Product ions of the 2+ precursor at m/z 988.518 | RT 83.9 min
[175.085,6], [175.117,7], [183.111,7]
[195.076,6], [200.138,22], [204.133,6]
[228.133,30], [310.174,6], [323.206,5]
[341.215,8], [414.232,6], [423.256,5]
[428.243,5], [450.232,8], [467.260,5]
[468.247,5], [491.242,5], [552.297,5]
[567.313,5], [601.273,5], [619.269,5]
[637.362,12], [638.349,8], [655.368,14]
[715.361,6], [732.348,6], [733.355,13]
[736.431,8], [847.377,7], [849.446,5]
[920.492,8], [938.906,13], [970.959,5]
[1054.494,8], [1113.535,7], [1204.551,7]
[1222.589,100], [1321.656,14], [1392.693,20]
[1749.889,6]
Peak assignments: y(2) = 204.133; y(5) = 491.242; y(7) = 733.355; y(10) = 1054.494; y(12) = 1222.589; y(13) = 1321.656; y(14) = 1392.693; b(2) = 228.133; b(3) = 341.215; b(4) = 428.243; b(7) = 655.368; y(7)-18 = 715.361; b(3)-18 = 323.206; b(5)-18 = 467.260; b(5)-17 = 468.247; b(6)-17 = 567.313; b(7)-18 = 637.362; b(7)-17 = 638.349; b(8)-18 = 736.431; a(2) = 200.138; int. PAGYTE = 619.269
Match: QVLSGVAVPAGYTEIDATGK
Estimated probability: 90%
Modifications: none | Elemental formula: C87H142N22O30 | Theoretical neutral mass: 1975.0262 Da | Bond coverage: 10 of 19 | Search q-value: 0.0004 | Residues whose order the peaks leave open: Q1-V2, G5-V6, P9-A10, G11-T13, E14-I15, D16-T18, G19-K20

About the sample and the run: The protease here was trypsin. Instrument for these spectra: Q Exactive.